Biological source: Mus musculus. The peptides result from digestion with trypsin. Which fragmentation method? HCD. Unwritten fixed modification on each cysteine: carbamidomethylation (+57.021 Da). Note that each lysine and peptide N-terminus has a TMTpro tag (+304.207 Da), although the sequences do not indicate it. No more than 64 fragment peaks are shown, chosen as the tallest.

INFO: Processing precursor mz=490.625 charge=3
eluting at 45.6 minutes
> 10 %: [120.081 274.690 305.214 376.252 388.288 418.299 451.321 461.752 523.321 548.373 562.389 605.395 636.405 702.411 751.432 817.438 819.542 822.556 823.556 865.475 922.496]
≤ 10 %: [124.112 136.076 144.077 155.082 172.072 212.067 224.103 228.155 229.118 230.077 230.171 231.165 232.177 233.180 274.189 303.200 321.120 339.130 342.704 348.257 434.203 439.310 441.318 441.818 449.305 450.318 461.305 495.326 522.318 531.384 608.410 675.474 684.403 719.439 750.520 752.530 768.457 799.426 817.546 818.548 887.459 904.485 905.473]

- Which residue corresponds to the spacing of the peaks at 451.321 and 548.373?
  The difference is 97.052, which corresponds to proline (P), residue mass 97.053.

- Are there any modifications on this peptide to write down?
  Modifications to report: none.

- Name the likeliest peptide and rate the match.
  AFLDNGPK (prob. 99%)

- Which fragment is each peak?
  - imm(F), 120.081
- NG-CO internal, 144.077
- GP internal, 155.082
- NG internal, 172.072
- LD internal, 229.118
- DN internal, 230.077
- y2++, 274.690
- y3++, 303.200
- tag ion, 305.214
- a1, 348.257
- b1, 376.252
- y1, 451.321
- a2, 495.326
- b2, 523.321
- y2, 548.373
- y3, 605.395
- a3, 608.410
- b3, 636.405
- y4-NH3, 702.411
- y4, 719.439
- b4, 751.432
- y5-NH3, 817.438
- b5, 865.475
- b6-H2O, 904.485
- b6-NH3, 905.473
- b6, 922.496